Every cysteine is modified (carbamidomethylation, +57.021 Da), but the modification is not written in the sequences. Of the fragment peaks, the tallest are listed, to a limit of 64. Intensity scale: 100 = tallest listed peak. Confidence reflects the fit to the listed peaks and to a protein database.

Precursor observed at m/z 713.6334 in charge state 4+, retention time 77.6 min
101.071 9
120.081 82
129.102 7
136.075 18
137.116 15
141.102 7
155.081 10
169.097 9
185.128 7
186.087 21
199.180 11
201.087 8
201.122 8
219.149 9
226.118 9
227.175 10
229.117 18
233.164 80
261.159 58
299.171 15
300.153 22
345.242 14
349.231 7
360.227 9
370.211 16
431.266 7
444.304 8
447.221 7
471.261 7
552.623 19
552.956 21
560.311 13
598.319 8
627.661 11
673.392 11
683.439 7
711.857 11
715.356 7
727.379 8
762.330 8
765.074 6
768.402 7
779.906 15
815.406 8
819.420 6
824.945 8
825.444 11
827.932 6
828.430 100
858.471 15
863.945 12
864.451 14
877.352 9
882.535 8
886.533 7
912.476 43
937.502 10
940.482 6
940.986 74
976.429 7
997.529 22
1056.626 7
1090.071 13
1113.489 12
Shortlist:
  LFVEALGQIGPAPPLKVHVDCM(+15.99)TSQK (confidence 90%)
Calculated mass: 2850.4772 Da; Precursor mass error: +9.6 ppm; Intensity explained: 61%; Bonds covered: 10 of 25; Protein match: Multifunctional protein CAD (CAD, P27708); Protein's organism: Homo sapiens; Precursor neutral mass: 2850.504 Da; Order not shown by the fragments: L1-F2, E4-A5, G7-Q8, P14-K26
Marked peaks:
- y13^2, 779.906
- y14^2, 828.430
- y14^3, 552.623
- y15^2, 863.945
- y16^2, 912.476
- y17^2, 940.986
- y17^3, 627.661
- y18^2, 997.529
- y20^2, 1090.071
- y24^3, 864.451
- b2, 261.159
- b3, 360.227
- b5, 560.311
- b6, 673.392
- b8, 858.471
- y14-H2O^2, 819.420
- b4-H2O, 471.261
- a2, 233.164
- int. ALGQ, 370.211
- Imm-Q, 101.071
- Imm-F, 120.081
- y14^3 isotope, 552.956

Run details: This sample is of Homo sapiens origin. The protein sample was treated with trypsin for digestion. Fragmentation by HCD.